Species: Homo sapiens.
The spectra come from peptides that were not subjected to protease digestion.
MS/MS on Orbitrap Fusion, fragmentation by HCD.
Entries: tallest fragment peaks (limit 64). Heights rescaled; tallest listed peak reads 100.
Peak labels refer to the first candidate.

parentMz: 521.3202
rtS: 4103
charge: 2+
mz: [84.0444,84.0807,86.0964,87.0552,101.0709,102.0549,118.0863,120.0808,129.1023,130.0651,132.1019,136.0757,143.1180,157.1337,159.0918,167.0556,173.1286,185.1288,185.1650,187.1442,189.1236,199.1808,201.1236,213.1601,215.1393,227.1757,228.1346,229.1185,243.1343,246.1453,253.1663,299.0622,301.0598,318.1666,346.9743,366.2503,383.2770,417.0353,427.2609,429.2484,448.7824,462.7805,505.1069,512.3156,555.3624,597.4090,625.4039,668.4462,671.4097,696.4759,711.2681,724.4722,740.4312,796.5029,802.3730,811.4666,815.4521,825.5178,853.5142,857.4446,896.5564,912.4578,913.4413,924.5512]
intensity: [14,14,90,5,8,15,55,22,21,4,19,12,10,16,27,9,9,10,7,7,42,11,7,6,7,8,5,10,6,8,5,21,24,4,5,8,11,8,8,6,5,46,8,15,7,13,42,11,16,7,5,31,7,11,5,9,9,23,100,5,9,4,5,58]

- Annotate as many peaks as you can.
  853.51 -> b_7, 86.10 -> imm(L/I), 924.55 -> b_8, 118.09 -> y_1, 462.78 -> b_8++, 625.40 -> b_5, 189.12 -> y_2, 724.47 -> b_6, 825.52 -> a_7, 102.05 -> imm(E), 512.32 -> prec-H2O++, 84.04 -> imm(E-H2O), 597.41 -> a_5, 199.18 -> a_2, 383.28 -> b_3, 229.12 -> internal EV, 896.56 -> a_8, 366.25 -> b_3-NH3, 227.18 -> b_2, 427.26 -> b_7++, 201.12 -> internal EV-CO, 696.48 -> a_6, 215.14 -> internal IE-CO, 243.13 -> internal IE, 318.17 -> y_3

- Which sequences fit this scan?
  ILRIEVEAV
Match probability: 0.99
Other possibilities: none close